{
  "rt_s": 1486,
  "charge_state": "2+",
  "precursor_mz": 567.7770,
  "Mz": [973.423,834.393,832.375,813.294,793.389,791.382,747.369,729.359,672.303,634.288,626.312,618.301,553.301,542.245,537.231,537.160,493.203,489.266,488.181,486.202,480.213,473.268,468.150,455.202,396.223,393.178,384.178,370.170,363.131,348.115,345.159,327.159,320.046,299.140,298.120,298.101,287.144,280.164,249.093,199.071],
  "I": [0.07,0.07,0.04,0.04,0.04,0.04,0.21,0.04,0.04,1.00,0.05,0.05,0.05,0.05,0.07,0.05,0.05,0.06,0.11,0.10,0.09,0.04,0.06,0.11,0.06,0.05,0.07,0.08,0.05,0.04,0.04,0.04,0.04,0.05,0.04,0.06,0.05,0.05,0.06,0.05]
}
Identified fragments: y3 393.178; y4 480.213; y5 537.231; y6 634.288; y7 747.369; y8 834.393; y7-18 729.359; b4-18 370.170; int(PGSMD) 488.181
Candidates:
1. SVNSLPGSMDK, 0.99
Molecular formula: C46H79N13O18S
Error: +0.7 ppm
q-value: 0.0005
Order taken from the database: S1-N3, M9-K11

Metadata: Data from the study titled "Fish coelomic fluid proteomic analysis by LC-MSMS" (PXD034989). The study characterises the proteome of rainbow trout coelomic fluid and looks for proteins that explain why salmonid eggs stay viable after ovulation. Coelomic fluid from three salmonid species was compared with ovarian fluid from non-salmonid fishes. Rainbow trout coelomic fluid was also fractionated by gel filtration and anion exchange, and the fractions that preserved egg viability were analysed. The digesting enzyme was trypsin. The measurements were made on timsTOF Pro.